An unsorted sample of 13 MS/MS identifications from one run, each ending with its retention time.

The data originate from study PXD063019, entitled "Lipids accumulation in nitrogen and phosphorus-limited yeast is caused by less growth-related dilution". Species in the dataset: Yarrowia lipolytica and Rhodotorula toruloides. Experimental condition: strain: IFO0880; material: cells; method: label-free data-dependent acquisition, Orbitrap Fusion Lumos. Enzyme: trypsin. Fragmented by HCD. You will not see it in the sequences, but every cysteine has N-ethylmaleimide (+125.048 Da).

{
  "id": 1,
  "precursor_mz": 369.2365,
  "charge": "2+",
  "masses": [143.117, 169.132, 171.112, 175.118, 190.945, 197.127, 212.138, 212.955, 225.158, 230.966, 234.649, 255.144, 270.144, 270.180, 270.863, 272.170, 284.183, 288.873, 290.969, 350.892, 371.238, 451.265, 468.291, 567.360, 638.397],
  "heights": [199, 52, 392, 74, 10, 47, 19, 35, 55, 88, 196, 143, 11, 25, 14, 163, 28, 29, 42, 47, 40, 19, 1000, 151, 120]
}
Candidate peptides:
1. VAVPVPR: 99%
Fragment annotation: {"175.118": "y1+ +R", "272.170": "y2+ +P", "371.238": "y3+ +V", "468.291": "y4+ +P", "234.649": "y4++", "567.360": "y5+ +V", "284.183": "y5++", "638.397": "y6+ +A", "171.112": "b2+ +VA", "270.180": "b3+ +V", "255.144": "y2-NH3+", "451.265": "y4-NH3+", "143.117": "a2+", "169.132": "internal-VP-CO", "197.127": "internal-VP"}
RT: 39.3 min

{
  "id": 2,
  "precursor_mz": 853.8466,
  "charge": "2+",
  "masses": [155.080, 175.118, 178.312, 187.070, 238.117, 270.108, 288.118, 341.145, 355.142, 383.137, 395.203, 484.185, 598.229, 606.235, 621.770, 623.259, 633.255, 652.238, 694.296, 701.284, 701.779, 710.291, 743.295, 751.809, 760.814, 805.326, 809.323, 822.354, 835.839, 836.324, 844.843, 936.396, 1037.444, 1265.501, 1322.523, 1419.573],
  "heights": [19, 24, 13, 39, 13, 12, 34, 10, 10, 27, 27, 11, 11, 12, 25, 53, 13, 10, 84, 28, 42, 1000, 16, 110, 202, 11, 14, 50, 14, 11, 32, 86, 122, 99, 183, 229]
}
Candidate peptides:
1. ADTPGCTNQACGYR: 99%
Fragment annotation: {"175.118": "y1+ +R", "395.203": "y3+ +GY", "623.259": "y4+ +C", "694.296": "y5+ +A", "822.354": "y6+ +Q", "936.396": "y7+ +N", "1037.444": "y8+ +T", "1265.501": "y9+ +C", "633.255": "y9++", "1322.523": "y10+ +G", "1419.573": "y11+ +P", "710.291": "y11++", "760.814": "y12++ +T", "187.070": "b2+ +AD", "288.118": "b3+ +T", "606.235": "y4-NH3+", "805.326": "y6-NH3+", "701.284": "y11-H2O++", "701.779": "y11-NH3++", "751.809": "y12-H2O++", "809.323": "y13-H2O++", "270.108": "b3-H2O+", "652.238": "b6-H2O+", "844.843": "precursor-H2O++", "155.080": "internal-PG", "383.137": "internal-PGC", "484.185": "internal-TPGC", "598.229": "internal-PGCTN"}
RT: 44.1 min

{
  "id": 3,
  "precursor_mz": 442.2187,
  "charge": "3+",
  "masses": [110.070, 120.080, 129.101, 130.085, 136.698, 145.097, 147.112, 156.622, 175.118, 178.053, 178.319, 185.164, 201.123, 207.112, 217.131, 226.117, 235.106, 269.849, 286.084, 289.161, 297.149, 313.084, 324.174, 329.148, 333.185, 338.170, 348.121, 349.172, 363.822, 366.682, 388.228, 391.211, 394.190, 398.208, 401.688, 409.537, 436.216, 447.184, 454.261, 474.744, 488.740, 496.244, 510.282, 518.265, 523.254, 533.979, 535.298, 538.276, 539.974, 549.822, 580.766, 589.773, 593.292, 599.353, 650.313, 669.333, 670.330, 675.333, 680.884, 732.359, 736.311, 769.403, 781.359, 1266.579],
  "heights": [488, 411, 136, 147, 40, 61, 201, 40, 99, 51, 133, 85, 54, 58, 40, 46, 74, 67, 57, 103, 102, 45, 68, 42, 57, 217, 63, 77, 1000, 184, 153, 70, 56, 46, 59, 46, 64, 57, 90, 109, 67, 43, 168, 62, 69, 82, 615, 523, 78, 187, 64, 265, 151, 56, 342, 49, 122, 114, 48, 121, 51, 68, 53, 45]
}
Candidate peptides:
1. RFSFHGPFSDK: 99%
Fragment annotation: {"147.112": "y1+ +K", "349.172": "y3+ +SD", "496.244": "y4+ +F", "593.292": "y5+ +P", "297.149": "y5++", "650.313": "y6+ +G", "394.190": "y7++ +H", "391.211": "b3+ +RFS", "538.276": "b4+ +F", "675.333": "b5+ +H", "338.170": "b5++", "732.359": "b6+ +G", "366.682": "b6++", "488.740": "b8++ +PF", "589.773": "b10++ +SD", "129.101": "y1-H2O+", "130.085": "y1-NH3+", "523.254": "b9-H2O++", "580.766": "b10-H2O++", "510.282": "a4+", "436.216": "precursor-H2O+++", "207.112": "internal-FS-CO", "235.106": "internal-FS", "447.184": "internal-PFSD", "110.070": "H immonium", "120.080": "F immonium"}
RT: 46.0 min

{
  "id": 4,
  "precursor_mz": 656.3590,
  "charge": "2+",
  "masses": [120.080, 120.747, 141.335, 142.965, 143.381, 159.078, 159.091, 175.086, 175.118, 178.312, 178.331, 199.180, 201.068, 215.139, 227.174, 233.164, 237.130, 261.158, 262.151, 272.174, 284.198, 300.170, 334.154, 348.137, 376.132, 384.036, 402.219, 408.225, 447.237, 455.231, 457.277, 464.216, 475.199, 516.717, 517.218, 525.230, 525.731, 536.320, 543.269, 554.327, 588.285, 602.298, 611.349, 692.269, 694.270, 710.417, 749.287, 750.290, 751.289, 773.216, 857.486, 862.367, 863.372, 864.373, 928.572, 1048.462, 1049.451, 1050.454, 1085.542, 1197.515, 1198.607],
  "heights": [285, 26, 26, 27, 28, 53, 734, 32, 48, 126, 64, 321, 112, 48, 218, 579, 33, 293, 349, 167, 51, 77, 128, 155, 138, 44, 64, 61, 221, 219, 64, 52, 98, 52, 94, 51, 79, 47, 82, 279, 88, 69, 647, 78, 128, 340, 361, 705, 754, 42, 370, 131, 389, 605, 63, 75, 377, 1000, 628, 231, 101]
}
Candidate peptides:
1. ILCFVGPPGVGK: 98%
Fragment annotation: {"457.277": "y5+", "554.327": "y6+ +P", "611.349": "y7+ +G", "710.417": "y8+ +V", "857.486": "y9+ +F", "1085.542": "y10+ +C", "543.269": "y10++", "227.174": "b2+ +IL", "455.231": "b3+ +C", "602.298": "b4+ +F", "199.180": "a2+", "408.225": "internal-PPGVG", "475.199": "internal-CFV", "588.285": "internal-LCFV", "120.080": "F immonium"}
Likely co-fragmented peptide: IFWLGCSDSR, 2+, precursor 654.80. Ions: y1+ 175.118, b2+ 261.158, y2+ 262.151, b3+ 447.237, y5+ 692.269, y6+ 749.287, y7+ 862.367
RT: 78.4 min

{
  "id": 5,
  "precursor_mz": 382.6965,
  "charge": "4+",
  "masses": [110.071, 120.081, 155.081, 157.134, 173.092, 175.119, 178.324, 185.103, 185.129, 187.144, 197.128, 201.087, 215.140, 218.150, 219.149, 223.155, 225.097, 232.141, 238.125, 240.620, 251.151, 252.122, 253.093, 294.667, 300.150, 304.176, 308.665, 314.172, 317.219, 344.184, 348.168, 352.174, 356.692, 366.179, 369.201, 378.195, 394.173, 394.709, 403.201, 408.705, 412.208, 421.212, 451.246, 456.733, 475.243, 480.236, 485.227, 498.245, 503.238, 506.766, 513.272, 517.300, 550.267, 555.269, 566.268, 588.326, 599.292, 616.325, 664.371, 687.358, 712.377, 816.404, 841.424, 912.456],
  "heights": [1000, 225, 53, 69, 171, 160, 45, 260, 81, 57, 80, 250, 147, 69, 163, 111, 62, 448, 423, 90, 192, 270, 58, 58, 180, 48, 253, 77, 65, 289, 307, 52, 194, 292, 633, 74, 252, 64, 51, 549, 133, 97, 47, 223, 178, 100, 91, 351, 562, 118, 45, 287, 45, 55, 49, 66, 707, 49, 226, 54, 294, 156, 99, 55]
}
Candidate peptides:
1. HLDHLAEITEHGR: 99%
Fragment annotation: {"175.119": "y1+ +R", "232.141": "y2+ +G", "369.201": "y3+ +H", "185.103": "y3++", "498.245": "y4+ +E", "599.292": "y5+ +T", "300.150": "y5++", "712.377": "y6+ +I", "356.692": "y6++", "841.424": "y7+ +E", "421.212": "y7++", "912.456": "y8+ +A", "456.733": "y8++", "513.272": "y9++ +L", "251.151": "b2+ +HL", "366.179": "b3+ +D", "503.238": "b4+ +H", "252.122": "b4++", "616.325": "b5+ +L", "308.665": "b5++", "687.358": "b6+ +A", "344.184": "b6++", "816.404": "b7+ +E", "408.705": "b7++", "352.174": "y3-NH3+", "480.236": "y4-H2O+", "240.620": "y4-H2O++", "412.208": "y7-H2O++", "348.168": "b3-H2O+", "485.227": "b4-H2O+", "506.766": "b9-H2O++", "223.155": "a2+", "475.243": "a4+", "588.326": "a5+", "378.195": "precursor-H2O++++", "157.134": "internal-LA-CO", "173.092": "internal-AE-CO", "185.129": "internal-LA", "187.144": "internal-IT-CO", "197.128": "internal-IT-H2O", "201.087": "internal-AE", "215.140": "internal-IT", "225.097": "internal-DH-CO", "253.093": "internal-DH", "314.172": "internal-LAE", "110.071": "H immonium"}
RT: 31.8 min

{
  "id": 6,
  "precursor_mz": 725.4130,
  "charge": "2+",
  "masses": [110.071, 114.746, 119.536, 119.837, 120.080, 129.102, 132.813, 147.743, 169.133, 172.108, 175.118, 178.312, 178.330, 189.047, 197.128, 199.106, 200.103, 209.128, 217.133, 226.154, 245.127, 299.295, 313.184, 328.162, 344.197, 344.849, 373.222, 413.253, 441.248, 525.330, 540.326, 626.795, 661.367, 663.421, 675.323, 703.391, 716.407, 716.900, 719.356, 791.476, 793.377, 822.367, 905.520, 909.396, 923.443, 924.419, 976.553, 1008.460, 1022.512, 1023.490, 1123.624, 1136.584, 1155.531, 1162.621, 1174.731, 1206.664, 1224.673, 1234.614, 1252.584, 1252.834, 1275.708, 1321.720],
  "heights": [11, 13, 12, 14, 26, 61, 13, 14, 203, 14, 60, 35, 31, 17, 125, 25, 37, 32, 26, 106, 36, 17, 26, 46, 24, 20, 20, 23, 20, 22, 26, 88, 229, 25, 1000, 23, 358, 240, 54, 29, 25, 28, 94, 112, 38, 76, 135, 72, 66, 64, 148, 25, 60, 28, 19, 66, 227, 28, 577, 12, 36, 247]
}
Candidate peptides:
1. KPTFANQYLVIR: 99%
Fragment annotation: {"175.118": "y1+ +R", "663.421": "y5+", "791.476": "y6+ +Q", "905.520": "y7+ +N", "976.553": "y8+ +A", "1123.624": "y9+ +F", "1224.673": "y10+ +T", "1321.720": "y11+ +P", "661.367": "y11++", "226.154": "b2+ +KP", "1162.621": "b10+", "1275.708": "b11+ +I", "1206.664": "y10-H2O+", "209.128": "b2-NH3+", "716.407": "precursor-H2O++", "716.900": "precursor-NH3++", "120.080": "F immonium"}
Likely co-fragmented peptide: VPPFVSASSTTCK, 2+, precursor 724.86. Ions: b2+ 197.128, b4+ 441.248, y7+ 822.367, y8+ 909.396, y9+ 1008.460, y10+ 1155.531, y11+ 1252.584
RT: 55.3 min

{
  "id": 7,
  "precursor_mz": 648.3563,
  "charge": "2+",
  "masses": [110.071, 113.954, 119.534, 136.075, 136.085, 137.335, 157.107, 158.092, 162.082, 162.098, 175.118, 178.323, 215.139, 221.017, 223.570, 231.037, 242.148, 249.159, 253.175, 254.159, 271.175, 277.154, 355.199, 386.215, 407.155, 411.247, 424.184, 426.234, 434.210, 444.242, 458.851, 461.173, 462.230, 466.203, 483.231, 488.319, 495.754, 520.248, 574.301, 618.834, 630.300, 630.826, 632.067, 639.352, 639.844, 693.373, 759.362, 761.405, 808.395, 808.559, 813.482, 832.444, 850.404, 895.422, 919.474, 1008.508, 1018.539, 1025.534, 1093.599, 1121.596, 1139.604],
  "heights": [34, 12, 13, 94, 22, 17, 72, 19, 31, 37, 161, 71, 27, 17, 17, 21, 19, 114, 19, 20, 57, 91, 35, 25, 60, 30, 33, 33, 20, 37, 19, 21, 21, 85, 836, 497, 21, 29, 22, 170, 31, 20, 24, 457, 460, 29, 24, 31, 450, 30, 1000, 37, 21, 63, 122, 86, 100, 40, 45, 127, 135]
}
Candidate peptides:
1. RPNDPIDSIIR: 99%
Fragment annotation: {"175.118": "y1+ +R", "488.319": "y4+ +SII", "813.482": "y7+ +PID", "1139.604": "y10+ +PND", "254.159": "b2+ +RP", "483.231": "b4+ +ND", "693.373": "b6+ +PI", "808.395": "b7+ +D", "895.422": "b8+ +S", "1008.508": "b9+ +I", "1121.596": "b10+ +I", "157.107": "y1-H2O+", "158.092": "y1-NH3+", "271.175": "y2-NH3+", "1025.534": "y9-NH3+", "466.203": "b4-NH3+", "495.754": "b9-H2O++", "1093.599": "a10+", "639.352": "precursor-H2O++", "639.844": "precursor-NH3++", "424.184": "internal-PNDP"}
RT: 54.1 min

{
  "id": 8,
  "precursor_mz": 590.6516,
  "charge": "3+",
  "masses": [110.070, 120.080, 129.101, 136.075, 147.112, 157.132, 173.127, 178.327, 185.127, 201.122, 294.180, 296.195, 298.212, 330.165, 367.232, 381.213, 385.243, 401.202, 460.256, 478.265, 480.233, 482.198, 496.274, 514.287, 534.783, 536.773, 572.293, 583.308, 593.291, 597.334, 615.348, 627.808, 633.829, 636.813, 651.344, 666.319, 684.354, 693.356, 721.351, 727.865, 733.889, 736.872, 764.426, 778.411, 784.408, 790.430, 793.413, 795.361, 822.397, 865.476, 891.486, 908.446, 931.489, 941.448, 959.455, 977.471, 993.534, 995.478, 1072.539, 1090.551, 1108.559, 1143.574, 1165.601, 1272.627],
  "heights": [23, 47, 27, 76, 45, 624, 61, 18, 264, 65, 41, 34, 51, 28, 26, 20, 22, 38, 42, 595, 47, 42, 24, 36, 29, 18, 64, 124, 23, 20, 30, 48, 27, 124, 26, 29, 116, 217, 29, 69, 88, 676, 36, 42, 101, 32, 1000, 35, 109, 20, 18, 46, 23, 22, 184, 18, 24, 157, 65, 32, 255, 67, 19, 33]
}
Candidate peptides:
1. AILSLEALHTQDPSFK: 99%
Fragment annotation: {"147.112": "y1+ +K", "294.180": "y2+ +F", "381.213": "y3+ +S", "478.265": "y4+ +P", "593.291": "y5+ +D", "721.351": "y6+ +Q", "822.397": "y7+ +T", "959.455": "y8+ +H", "480.233": "y8++", "1072.539": "y9+ +L", "536.773": "y9++", "1143.574": "y10+ +A", "572.293": "y10++", "1272.627": "y11+ +E", "636.813": "y11++", "693.356": "y12++ +L", "736.872": "y13++ +S", "793.413": "y14++ +L", "185.127": "b2+ +AI", "298.212": "b3+ +L", "385.243": "b4+ +S", "129.101": "y1-H2O+", "460.256": "y4-H2O+", "941.448": "y8-H2O+", "627.808": "y11-H2O++", "684.354": "y12-H2O++", "727.865": "y13-H2O++", "784.408": "y14-H2O++", "367.232": "b4-H2O+", "157.132": "a2+", "173.127": "internal-LS-CO", "201.122": "internal-LS", "330.165": "internal-SLE", "401.202": "internal-SLEA", "482.198": "internal-HTQD", "110.070": "H immonium", "120.080": "F immonium"}
RT: 67.7 min

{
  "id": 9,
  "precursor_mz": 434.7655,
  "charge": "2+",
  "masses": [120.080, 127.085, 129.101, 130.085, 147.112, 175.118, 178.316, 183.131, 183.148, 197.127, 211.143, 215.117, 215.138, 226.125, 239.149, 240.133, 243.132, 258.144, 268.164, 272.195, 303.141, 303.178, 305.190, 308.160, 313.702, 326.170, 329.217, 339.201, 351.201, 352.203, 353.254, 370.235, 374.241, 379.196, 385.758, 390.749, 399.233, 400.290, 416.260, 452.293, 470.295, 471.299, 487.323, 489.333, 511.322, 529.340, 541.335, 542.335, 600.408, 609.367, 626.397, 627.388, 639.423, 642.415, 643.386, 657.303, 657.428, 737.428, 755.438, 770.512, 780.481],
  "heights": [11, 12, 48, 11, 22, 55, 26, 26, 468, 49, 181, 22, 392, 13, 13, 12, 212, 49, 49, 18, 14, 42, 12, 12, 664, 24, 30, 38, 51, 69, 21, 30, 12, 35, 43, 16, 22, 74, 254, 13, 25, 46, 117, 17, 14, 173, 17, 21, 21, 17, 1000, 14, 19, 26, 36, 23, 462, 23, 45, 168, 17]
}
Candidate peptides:
1. IEPILQR: 99%
Fragment annotation: {"175.118": "y1+ +R", "303.178": "y2+ +Q", "416.260": "y3+ +L", "529.340": "y4+ +I", "626.397": "y5+ +P", "313.702": "y5++", "755.438": "y6+ +E", "243.132": "b2+ +IE", "399.233": "y3-NH3+", "609.367": "y5-NH3+", "305.190": "y5-NH3++", "737.428": "y6-H2O+", "215.138": "a2+", "183.148": "internal-PI-CO", "211.143": "internal-PI"}
RT: 41.1 min

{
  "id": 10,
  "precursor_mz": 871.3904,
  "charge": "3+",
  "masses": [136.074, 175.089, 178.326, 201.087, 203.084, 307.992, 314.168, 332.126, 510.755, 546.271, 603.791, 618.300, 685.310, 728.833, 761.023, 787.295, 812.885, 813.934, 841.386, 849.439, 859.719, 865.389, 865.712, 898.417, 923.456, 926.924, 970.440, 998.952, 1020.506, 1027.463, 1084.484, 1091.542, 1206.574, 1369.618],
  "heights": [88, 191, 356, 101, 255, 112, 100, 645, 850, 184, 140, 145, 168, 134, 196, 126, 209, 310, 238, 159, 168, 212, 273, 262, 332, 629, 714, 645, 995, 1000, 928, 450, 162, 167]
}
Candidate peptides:
1. MAELNGGSGGGGPASYDAPPHAGMSAPR: 99%
Fragment annotation: {"618.300": "y6+", "923.456": "y9+ +PHA", "1020.506": "y10+ +P", "510.755": "y10++", "1091.542": "y11+ +A", "546.271": "y11++", "1206.574": "y12+ +D", "603.791": "y12++", "1369.618": "y13+ +Y", "685.310": "y13++", "728.833": "y14++ +S", "812.885": "y16++ +PA", "841.386": "y17++ +G", "898.417": "y19++ +GG", "926.924": "y20++ +G", "970.440": "y21++ +S", "998.952": "y22++ +G", "1027.463": "y23++ +G", "1084.484": "y24++ +N", "761.023": "y25+++ +L", "203.084": "b2+ +MA", "332.126": "b3+ +E", "175.089": "a2+", "865.389": "precursor-H2O+++", "865.712": "precursor-NH3+++", "201.087": "internal-AE", "136.074": "Y immonium"}
RT: 44.4 min

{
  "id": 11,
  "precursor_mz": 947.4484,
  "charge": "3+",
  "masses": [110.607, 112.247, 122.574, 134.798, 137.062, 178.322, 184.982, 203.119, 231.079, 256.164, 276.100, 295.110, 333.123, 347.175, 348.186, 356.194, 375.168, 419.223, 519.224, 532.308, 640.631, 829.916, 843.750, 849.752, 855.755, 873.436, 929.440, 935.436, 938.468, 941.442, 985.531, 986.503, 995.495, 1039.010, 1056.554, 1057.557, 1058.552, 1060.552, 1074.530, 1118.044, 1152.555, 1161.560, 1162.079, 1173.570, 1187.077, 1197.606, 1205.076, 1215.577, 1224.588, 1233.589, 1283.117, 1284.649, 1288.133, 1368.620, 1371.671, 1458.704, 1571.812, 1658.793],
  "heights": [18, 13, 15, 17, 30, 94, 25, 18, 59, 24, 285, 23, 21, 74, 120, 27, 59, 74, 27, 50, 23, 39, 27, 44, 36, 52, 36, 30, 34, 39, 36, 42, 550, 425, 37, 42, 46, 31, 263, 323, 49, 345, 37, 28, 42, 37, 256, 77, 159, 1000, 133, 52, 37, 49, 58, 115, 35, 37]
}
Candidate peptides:
1. SGMVGSSSASPFSSLSSSHDAQTLLAGSGK: 99%
Fragment annotation: {"348.186": "y4+", "419.223": "y5+ +A", "532.308": "y6+ +L", "1060.552": "y11+", "1197.606": "y12+ +H", "1284.649": "y13+ +S", "1371.671": "y14+ +S", "1458.704": "y15+ +S", "1571.812": "y16+ +L", "829.916": "y17++ +S", "873.436": "y18++ +S", "995.495": "y20++ +PF", "1039.010": "y21++ +S", "1074.530": "y22++ +A", "1118.044": "y23++ +S", "1161.560": "y24++ +S", "1205.076": "y25++ +S", "1233.589": "y26++ +G", "1283.117": "y27++ +V", "855.755": "y27+++", "276.100": "b3+ +SGM", "375.168": "b4+ +V", "519.224": "b6+ +GS", "1152.555": "y24-H2O++", "1224.588": "y26-H2O++", "347.175": "a4+", "941.442": "precursor-H2O+++"}
RT: 67.6 min

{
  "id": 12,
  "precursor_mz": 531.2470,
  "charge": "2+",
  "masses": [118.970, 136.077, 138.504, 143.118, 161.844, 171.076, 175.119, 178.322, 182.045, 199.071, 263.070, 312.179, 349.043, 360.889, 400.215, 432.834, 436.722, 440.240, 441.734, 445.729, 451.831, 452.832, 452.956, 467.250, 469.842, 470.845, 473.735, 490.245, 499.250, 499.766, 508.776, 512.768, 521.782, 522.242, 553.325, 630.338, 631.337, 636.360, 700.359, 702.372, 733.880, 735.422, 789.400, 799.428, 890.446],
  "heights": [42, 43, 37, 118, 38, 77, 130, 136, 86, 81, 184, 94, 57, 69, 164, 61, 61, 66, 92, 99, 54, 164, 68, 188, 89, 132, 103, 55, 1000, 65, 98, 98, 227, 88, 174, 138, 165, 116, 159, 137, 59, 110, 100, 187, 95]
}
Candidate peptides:
1. DM(+15.99)VM(+15.99)LQHR: 99%
Fragment annotation: {"175.119": "y1+ +R", "312.179": "y2+ +H", "440.240": "y3+ +Q", "553.325": "y4+ +L", "700.359": "y5+ +M(+15.99)", "799.428": "y6+ +V", "400.215": "y6++", "473.735": "y7++ +M(+15.99)", "263.070": "b2+ +DM(+15.99)", "636.360": "y5-CH4SO+", "441.734": "y7-CH4SO++", "199.071": "b2-CH4SO+", "499.250": "precursor-CH4SO++", "522.242": "precursor-H2O++"}
RT: 17.7 min

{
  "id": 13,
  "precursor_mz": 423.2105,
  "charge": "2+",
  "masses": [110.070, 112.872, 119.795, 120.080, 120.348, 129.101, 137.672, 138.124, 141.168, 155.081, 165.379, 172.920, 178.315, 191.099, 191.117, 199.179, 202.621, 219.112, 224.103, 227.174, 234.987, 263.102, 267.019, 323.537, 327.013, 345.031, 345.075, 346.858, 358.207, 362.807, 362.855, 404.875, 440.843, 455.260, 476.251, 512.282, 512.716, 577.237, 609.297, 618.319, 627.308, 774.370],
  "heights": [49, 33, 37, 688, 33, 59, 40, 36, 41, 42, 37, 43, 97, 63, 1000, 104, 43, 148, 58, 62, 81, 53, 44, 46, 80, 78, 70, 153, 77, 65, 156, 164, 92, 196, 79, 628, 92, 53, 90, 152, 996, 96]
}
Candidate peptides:
1. AFDGPPNK: 99%
Fragment annotation: {"358.207": "y3+ +PNK", "455.260": "y4+ +P", "512.282": "y5+ +G", "627.308": "y6+ +D", "774.370": "y7+ +F", "219.112": "b2+ +AF", "129.101": "y1-H2O+", "609.297": "y6-H2O+", "191.117": "a2+", "155.081": "internal-GP", "263.102": "internal-FD", "120.080": "F immonium"}
RT: 20.6 min